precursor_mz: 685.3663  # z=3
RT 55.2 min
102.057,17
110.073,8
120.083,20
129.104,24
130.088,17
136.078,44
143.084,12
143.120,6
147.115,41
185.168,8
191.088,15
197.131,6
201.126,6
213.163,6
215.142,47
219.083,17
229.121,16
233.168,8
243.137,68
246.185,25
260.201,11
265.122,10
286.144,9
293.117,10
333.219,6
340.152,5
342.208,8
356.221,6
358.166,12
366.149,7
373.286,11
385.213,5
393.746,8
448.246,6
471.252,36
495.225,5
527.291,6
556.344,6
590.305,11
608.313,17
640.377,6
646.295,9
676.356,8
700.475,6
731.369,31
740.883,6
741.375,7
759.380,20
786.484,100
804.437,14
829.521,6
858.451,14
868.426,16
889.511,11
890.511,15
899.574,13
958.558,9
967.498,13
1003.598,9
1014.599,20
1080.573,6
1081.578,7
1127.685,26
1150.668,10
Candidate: EIDHLPVYEEEDLVIIK (good)
Molecular formula: C94H148N20O31; Calculated mass: 2053.0619 Da; Intensity explained: 39%; Backbone bonds with an ion: 12 of 16; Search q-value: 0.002; Measured neutral mass: 2053.077 Da; Order taken from the database: E1-I2, P6-V7, D12-V14
Peak labels: 147.115 (y1); 260.201 (y2); 373.286 (y3); 700.475 (y6); 829.521 (y7); 958.558 (y8); 243.137 (b2); 358.166 (b3); 495.225 (b4); 608.313 (b5); 804.437 (b7); 967.498 (b8); 129.104 (y1-H2O); 130.088 (y1-NH3); 340.152 (b3-H2O); 590.305 (b5-H2O); 102.057 (a1); 215.142 (a2); 110.073 (imm. H); 136.078 (imm. Y)

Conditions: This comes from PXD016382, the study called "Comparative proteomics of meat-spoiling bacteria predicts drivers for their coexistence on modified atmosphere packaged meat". Sample details: material: bacterial cells; medium: meat simulation medium; time: exponential growth phase. Digested with trypsin. Fragmentation was carried out by HCD, with Q Exactive HF-X as the instrument.